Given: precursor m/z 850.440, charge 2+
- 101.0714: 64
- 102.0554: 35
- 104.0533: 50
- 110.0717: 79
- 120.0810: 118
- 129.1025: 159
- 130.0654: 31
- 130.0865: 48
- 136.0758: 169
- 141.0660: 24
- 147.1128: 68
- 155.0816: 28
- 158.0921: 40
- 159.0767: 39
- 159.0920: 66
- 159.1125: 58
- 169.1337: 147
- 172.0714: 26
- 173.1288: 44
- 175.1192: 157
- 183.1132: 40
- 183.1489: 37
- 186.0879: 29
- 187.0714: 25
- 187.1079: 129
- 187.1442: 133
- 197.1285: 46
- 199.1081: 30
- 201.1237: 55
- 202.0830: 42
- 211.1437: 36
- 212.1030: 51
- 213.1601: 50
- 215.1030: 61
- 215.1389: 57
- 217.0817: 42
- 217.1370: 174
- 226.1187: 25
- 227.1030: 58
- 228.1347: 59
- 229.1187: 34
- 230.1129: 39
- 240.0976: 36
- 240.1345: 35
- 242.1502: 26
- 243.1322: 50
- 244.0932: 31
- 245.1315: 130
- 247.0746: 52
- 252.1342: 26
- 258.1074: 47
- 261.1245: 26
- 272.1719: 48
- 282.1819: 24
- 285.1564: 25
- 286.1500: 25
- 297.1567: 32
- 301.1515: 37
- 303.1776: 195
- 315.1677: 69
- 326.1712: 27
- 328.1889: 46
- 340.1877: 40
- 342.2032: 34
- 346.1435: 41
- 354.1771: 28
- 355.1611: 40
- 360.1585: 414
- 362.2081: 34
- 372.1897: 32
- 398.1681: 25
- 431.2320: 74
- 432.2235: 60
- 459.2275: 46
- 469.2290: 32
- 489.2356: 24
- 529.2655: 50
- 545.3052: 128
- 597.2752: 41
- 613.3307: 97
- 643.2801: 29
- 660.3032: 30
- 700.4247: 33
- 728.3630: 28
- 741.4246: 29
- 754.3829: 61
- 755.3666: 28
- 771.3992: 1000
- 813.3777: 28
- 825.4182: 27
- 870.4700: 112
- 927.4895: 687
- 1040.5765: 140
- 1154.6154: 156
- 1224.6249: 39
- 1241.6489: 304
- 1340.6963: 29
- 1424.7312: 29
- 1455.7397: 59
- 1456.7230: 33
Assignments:
175.12,y1 +R
303.18,y2 +Q
432.22,y3 +E
545.31,y4 +I
771.40,y6 +PE
870.47,y7 +V
927.49,y8 +G
1040.58,y9 +L
1154.62,y10 +N
1241.65,y11 +S
1455.74,y13 +DV
245.13,b2 +LM
360.16,b3 +D
459.23,b4 +V
660.30,b6 +SN
158.09,y1-17
286.15,y2-17
1224.62,y11-17
643.28,b6-17
813.38,b8-17
217.14,a2
431.23,a4
159.11,internal VS-28
169.13,internal VP-28
187.11,internal VS
197.13,internal VP
199.11,internal PE-28
202.08,internal SN
215.10,internal DV
215.14,internal EI-28
227.10,internal PE
228.13,internal NL
230.11,internal EQ-28
240.10,internal EQ-18
243.13,internal EI
247.07,internal MD
258.11,internal EQ
285.16,internal NLG
297.16,internal SNL-18
301.15,internal VSN
315.17,internal SNL
326.17,internal VPE
340.19,internal PEI
346.14,internal MDV
372.19,internal SNLG
469.23,internal PEIE
101.07,imm Q
102.06,imm E
104.05,imm M
Suggested sequence: LMDVSNLGVPEIEQR
Match probability: 99%
Mods: none
Share of listed intensity explained: 69%
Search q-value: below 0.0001
Organism: Drosophila melanogaster
Neutral mass: 1698.865 Da

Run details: The material is from Drosophila melanogaster. Cleavage enzyme: trypsin. Instrument: Q Exactive (fragmentation by HCD).